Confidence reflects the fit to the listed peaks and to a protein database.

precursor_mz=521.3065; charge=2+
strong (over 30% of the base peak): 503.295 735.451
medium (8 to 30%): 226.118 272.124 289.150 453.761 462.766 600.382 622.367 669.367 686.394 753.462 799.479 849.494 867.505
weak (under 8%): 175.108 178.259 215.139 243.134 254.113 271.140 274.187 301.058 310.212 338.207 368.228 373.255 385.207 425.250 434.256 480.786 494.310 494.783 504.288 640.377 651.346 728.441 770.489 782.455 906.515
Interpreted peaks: 274.187 [y2] | 373.255 [y3] | 600.382 [y6] | 728.441 [y7] | 462.766 [b9(2+)] | 651.346 [b7-H2O] | 906.515 [b9-H2O] | 453.761 [b9-H2O(2+)]
Ranking:
- EAIQGGIVRV (confidence 60%)
- EIAQGGIVRV (confidence 35%)
Probable co-eluting peptide: ELIRQAALQ (2+), giving 243.134 [b2] | 640.377 [b5] | 686.394 [y6] | 782.455 [b7] | 799.479 [y7]

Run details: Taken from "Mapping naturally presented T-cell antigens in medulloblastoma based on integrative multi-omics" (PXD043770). The biological source of the sample is Homo sapiens. Conditions of this sample: material: brain tumor tissue; clinical group: medulloblastoma; extract: HLA class I immunoprecipitation (W6/32). The peptides were not produced by a protease digestion step. Setup: Orbitrap Fusion Lumos, CID.